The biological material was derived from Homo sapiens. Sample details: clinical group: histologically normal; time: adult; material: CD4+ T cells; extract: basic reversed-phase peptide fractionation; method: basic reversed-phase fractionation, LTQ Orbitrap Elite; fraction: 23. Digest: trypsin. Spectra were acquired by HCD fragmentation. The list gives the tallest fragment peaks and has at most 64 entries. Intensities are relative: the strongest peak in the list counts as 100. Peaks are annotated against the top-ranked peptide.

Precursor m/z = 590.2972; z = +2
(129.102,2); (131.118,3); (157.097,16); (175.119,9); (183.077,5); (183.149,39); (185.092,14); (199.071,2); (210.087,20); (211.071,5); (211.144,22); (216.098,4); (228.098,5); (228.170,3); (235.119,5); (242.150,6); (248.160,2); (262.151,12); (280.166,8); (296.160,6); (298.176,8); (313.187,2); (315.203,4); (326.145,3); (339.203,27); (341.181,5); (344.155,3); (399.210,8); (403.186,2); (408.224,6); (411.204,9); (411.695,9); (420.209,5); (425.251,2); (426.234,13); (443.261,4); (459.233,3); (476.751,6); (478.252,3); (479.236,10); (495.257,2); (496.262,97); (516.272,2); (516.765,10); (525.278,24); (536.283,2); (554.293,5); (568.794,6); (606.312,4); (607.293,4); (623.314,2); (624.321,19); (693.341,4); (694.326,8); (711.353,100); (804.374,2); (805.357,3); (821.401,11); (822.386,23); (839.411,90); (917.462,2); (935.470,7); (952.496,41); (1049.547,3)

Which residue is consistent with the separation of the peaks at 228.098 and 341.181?
Gap 113.083: leucine or isoleucine (L/I), residue mass 113.084.

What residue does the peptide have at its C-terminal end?
It is arginine (R).

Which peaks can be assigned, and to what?
175.119: y1, 262.151: y2, 399.210: y3, 496.262: y4, 624.321: y5, 711.353: y6, 839.411: y7, 420.209: y7^2+, 952.496: y8, 476.751: y8^2+, 1049.547: y9, 525.278: y9^2+, 228.098: b2, 341.181: b3, 478.252: y4-18, 479.236: y4-17, 606.312: y5-18, 607.293: y5-17, 693.341: y6-18, 694.326: y6-17, 821.401: y7-18, 822.386: y7-17, 411.204: y7-18^2+, 411.695: y7-17^2+, 935.470: y8-17, 516.272: y9-18^2+, 516.765: y9-17^2+, 210.087: b2-18, 313.187: a3, 183.149: internal-PL-28, 211.144: internal-PL, 216.098: internal-QS, 235.119: internal-PH, 242.150: internal-LQ, 326.145: internal-QSQ-18, 339.203: internal-PLQ, 344.155: internal-QSQ, 426.234: internal-PLQS, 554.293: internal-PLQSQ

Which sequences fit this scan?
[+43.0058]-SPLQSQPHSR [99%]

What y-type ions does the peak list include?
y1, y2, y3, y4, y5, y6, y7, y8 and y9.

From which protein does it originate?
Ena/VASP-like protein (EVL, Q9UI08), residues 354 to 363.

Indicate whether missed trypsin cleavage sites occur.
Missed sites: 0.

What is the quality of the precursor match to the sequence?
Error in ppm: +0.5 (calculated m/z 590.2969).